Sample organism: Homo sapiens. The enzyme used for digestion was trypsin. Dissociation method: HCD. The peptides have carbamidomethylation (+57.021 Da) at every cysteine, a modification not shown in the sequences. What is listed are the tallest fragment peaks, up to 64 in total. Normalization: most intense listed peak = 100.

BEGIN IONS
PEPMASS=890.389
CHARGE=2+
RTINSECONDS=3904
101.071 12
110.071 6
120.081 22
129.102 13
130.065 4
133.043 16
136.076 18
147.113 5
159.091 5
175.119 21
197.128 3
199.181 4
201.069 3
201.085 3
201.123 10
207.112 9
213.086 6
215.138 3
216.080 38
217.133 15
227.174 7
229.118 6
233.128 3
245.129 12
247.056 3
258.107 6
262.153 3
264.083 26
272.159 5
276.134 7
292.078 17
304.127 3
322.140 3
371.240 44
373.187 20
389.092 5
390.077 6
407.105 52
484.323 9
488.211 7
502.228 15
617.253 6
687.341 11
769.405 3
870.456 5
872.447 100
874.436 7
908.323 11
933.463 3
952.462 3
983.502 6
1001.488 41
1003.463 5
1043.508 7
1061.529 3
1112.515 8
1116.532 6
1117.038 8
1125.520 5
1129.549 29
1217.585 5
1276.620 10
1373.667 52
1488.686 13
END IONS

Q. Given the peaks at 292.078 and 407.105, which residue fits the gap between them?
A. Taking the difference yields 115.027, in agreement with aspartate (D), residue mass 115.027.

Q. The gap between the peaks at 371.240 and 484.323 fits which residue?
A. Subtraction gives 113.083, which matches the residue mass of leucine or isoleucine (L/I) (113.084).

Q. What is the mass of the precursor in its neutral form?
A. Evaluating 2 × (m/z − 1.00728) gives 1778.763 Da.

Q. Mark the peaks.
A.
  101.071 immonium Q
  120.081 immonium F
  133.043 a1
  175.119 y1
  197.128 internal-PV
  213.086 internal-DP
  217.133 internal-PF-CO
  245.129 internal-PF
  258.107 internal-QE
  264.083 a2
  276.134 internal-FQ
  292.078 b2
  371.240 y3
  373.187 internal-PFQ
  389.092 b3-H2O
  407.105 b3
  484.323 y4
  488.211 internal-DPFQ
  502.228 internal-PFQE
  687.341 y11++
  872.447 y7
  908.323 b7
  1001.488 y8
  1112.515 y9-NH3
  1129.549 y9
  1276.620 y10
  1373.667 y11
  1488.686 y12

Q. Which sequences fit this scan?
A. CMDPFQEPCMLPVR (0.99)

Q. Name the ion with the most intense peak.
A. That's y7 at m/z 872.447, in other words the last 7 residues (PCMLPVR), charge 1+.

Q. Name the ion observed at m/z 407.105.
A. You are looking at b3 at m/z 407.105, which corresponds to the first 3 residues (CMD), charge 1+.

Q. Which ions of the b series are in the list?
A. b2, b3 and b7.